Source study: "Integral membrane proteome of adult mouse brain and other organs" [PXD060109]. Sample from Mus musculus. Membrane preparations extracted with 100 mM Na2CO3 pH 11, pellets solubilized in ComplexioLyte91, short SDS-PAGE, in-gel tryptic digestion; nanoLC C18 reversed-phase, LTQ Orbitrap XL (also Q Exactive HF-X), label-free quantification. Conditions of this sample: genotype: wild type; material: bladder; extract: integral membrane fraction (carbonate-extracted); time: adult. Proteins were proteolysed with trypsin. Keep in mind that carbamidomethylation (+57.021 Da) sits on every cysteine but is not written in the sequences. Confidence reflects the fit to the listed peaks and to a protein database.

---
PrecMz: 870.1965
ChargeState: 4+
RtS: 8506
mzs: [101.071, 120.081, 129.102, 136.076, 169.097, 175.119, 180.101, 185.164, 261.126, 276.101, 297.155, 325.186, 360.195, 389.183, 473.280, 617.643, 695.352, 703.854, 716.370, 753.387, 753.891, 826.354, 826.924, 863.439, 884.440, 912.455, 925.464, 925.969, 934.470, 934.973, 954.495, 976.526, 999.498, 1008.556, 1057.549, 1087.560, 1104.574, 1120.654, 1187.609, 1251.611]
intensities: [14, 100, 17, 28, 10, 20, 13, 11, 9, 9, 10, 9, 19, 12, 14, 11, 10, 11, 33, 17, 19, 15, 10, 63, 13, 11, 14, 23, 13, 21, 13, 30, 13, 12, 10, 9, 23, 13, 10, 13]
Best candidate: APLNSPPSQHYTIVFNTFVLM[+15.9949]QLFNEINAR (prob. 90%)
Modified residues: oxidation on M21; Chemical formula: C159H241N41O45S; Calculated monoisotopic mass: 3476.7551 Da; Matched intensity: 81%; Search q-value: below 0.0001; Observed mass: 3476.757 Da
Fragment assignments: [(101.071, "imm(Q)"), (120.081, "imm(F)"), (136.076, "imm(Y)"), (169.097, "b2"), (175.119, "y1"), (261.126, "internal-LM[+15.9949]"), (276.101, "internal-M[+15.9949]Q"), (325.186, "internal-PLN"), (360.195, "y3"), (389.183, "internal-LM[+15.9949]Q"), (473.280, "y4"), (695.352, "b13-NH3 2+"), (703.854, "b13 2+"), (716.370, "y6"), (753.387, "b14 2+"), (753.891, "b14 2+ iso1"), (826.924, "b15 2+"), (863.439, "y7"), (925.464, "b17-H2O 2+"), (925.969, "b17-NH3 2+"), (934.470, "b17 2+"), (934.973, "b17 2+ iso1"), (976.526, "y8"), (999.498, "b18-NH3 2+"), (1057.549, "b19 2+"), (1087.560, "y9-NH3"), (1104.574, "y9"), (1187.609, "b21 2+"), (1251.611, "y10")]